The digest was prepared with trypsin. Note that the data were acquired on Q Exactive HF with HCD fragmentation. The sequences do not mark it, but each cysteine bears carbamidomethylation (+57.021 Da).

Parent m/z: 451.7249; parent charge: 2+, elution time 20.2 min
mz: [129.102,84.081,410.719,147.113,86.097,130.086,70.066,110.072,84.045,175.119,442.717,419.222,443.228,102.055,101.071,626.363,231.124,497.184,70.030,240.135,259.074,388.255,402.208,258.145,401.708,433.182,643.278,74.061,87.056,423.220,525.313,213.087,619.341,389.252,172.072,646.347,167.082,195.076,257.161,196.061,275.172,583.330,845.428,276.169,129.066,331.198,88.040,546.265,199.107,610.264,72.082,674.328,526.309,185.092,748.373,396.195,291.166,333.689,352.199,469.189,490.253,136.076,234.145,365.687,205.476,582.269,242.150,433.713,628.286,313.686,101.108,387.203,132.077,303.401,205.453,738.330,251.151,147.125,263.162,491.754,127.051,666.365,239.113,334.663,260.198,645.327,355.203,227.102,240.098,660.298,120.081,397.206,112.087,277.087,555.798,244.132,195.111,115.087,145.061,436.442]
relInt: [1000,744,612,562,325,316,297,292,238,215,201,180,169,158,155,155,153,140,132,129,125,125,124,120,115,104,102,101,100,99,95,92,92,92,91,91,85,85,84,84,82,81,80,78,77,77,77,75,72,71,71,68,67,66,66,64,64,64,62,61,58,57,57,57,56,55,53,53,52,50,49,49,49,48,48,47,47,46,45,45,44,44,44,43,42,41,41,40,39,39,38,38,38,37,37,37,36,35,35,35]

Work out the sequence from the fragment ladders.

The precursor at m/z 451.7249 with charge 2+ has a neutral mass of 901.435 Da.

From the C-terminus, the y series, with water plus one proton (19.018) as its origin:
y1 147.113: +128.095 = K
y2 275.172: +128.059 = Q
y3 388.255: +113.083 = L/I
y4 525.313: +137.058 = H
y5 626.363: +101.050 = T
Gap between the last y ion and the whole peptide (MH+): 276.08 = a mass that would fit E + M(+15.99)

Combined: {276.08}THLQK. These steps give only the mass of each gap. L stands for leucine or isoleucine, which have the same mass.

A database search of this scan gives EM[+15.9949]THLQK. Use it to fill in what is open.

- EM[+15.9949]: calculated 276.078, observed 276.08
The peptide's calculated mass is 901.433 Da.

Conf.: 99%
Fragment assignments: {"imm T": 74.061, "imm E-H2O": 84.045, "imm K-NH3": 84.081, "imm L/I": 86.097, "imm Q": 101.071, "imm K": 101.108, "a1": 102.055, "imm H": 110.072, "y1-H2O": 129.102, "y1-NH3": 130.086, "y1": 147.113, "b2-CH4SO": 213.087, "y2-H2O": 257.161, "y2-NH3": 258.145, "b2-H2O": 259.074, "y4^2": 263.162, "y2": 275.172, "b2": 277.087, "y5^2": 313.686, "int. THL": 352.199, "y6-CH4SO^2": 355.203, "y6^2": 387.203, "y3": 388.255, "precursor-H2O^2": 442.717, "b4-H2O": 497.184, "y4": 525.313, "b5-H2O": 610.264, "y5": 626.363, "b6-H2O": 738.330}